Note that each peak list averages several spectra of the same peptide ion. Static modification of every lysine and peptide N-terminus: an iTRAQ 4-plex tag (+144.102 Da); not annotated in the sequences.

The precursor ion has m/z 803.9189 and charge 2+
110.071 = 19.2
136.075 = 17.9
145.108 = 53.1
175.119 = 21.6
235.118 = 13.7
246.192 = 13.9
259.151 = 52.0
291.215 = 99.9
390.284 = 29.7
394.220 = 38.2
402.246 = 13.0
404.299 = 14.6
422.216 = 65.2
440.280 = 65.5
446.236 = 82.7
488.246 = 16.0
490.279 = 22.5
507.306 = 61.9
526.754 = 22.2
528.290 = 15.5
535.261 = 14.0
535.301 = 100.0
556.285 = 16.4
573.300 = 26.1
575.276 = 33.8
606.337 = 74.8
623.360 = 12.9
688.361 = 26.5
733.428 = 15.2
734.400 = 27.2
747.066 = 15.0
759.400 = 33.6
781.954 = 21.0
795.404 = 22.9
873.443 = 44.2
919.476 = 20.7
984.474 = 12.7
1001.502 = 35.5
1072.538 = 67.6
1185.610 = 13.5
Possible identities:
- NYIAQNAIEAAER (near certain, 99%)
Mods: only the fixed ones
Chemical formula: C66[13C]3H111N20[15N]O23
Monoisotopic mass: 1605.8233 Da
Residues the ladder does not order: A10-E12
Peak assignments:
- b3, 535.301
- y4, 446.236
- b4, 606.337
- y10, 1072.538
- b2, 422.216
- a3, 507.306
- intact tag, 145.108
- b1, 259.151
- y8, 873.443
- a2, 394.220
- y9, 1001.502
- y5, 575.276
- y7, 759.400
- b5, 734.400
- y6, 688.361
- prec-NH3^2+, 795.404
- y1, 175.119
- b7, 919.476
- immonium Y, 136.075
- y9-NH3, 984.474

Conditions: The sample was taken from Plasmodium falciparum. Spectra were acquired by HCD fragmentation.